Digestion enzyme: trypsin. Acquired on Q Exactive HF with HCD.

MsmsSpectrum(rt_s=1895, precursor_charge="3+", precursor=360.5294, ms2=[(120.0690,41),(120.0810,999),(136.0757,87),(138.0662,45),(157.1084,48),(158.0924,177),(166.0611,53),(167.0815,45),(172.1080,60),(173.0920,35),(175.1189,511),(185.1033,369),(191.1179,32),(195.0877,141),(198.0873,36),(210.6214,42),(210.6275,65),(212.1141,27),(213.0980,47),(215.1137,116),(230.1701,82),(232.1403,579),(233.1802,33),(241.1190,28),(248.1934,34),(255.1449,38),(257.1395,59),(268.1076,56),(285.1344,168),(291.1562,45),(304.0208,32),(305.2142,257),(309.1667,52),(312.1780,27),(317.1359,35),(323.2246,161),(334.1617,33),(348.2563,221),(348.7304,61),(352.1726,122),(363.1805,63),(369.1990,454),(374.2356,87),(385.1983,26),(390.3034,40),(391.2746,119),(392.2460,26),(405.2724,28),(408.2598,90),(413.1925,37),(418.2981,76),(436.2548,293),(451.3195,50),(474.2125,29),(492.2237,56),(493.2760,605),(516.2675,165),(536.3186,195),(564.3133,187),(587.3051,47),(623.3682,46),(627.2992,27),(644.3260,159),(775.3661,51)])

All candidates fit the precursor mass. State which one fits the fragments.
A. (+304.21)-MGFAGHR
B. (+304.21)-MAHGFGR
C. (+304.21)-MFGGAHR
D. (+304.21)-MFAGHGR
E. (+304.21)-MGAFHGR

It is E, (+304.21)-MGAFHGR. b and y ions matched: 8 for A, 4 for B, 4 for C, 6 for D and 10 for E.

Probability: 0.99
Peaks accounted for: 120.08 [Imm-F] | 157.11 [y(1)-H2O+] | 158.09 [y(1)-NH3+] | 175.12 [y(1)+] | 185.10 [y(3)++] | 195.09 [int. HG] | 215.11 [y(2)-NH3+] | 232.14 [y(2)+] | 257.14 [int. FH-CO] | 285.13 [int. FH] | 305.21 [intact tag] | 352.17 [y(3)-NH3+] | 369.20 [y(3)+] | 408.26 [a(1)+] | 413.19 [int. GAFH] | 436.25 [b(1)+] | 493.28 [b(2)+] | 516.27 [y(4)+] | 536.32 [a(3)+] | 564.31 [b(3)+] | 587.31 [y(5)+] | 627.30 [y(6)-NH3+] | 644.33 [y(6)+]